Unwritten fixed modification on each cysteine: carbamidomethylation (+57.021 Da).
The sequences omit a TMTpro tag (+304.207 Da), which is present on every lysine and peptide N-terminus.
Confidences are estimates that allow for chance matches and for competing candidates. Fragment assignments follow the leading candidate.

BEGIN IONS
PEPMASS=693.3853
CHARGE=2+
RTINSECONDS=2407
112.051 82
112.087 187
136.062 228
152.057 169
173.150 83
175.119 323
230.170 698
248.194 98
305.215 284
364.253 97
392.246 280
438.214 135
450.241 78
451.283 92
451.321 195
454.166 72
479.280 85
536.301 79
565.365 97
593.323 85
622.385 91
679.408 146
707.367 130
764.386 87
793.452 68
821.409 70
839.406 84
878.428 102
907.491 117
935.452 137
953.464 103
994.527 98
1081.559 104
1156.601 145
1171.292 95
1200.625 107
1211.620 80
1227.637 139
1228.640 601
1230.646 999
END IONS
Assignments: y1 +K (451.321), y3 +GG (565.365), y4 +G (622.385), y5 +G (679.408), y7 +GG (793.452), y9 +GG (907.491), y10 +S (994.527), b1 +S (392.246), b2 +S (479.280), b3 +G (536.301), b4 +G (593.323), b6 +GG (707.367), b7 +G (764.386), b8 +G (821.409), b9 +G (878.428), b10 +G (935.452), a1 (364.253), a2 (451.283), tag ion (305.215)
Shortlist: {"SSGGGGGGGGK": "99%"}
Modified residues: only the fixed ones
Molecular formula: C44[13C]14H98N14[15N]4O20
Matched intensity: 34%
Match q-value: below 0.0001
Source protein: Mitochondrial inner membrane m-AAA protease component AFG3L2 (AFG3L2, Q9Y4W6)
Position in protein: 107-117
Observed mass: 1384.756 Da

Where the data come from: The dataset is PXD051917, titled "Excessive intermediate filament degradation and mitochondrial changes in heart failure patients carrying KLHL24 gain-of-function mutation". Sample from Homo sapiens. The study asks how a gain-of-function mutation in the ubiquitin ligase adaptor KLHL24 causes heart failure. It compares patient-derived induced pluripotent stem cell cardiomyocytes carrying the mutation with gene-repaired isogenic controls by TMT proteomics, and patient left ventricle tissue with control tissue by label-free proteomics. The peptides result from digestion with trypsin. Instrument and fragmentation method: Orbitrap Exploris 480, HCD.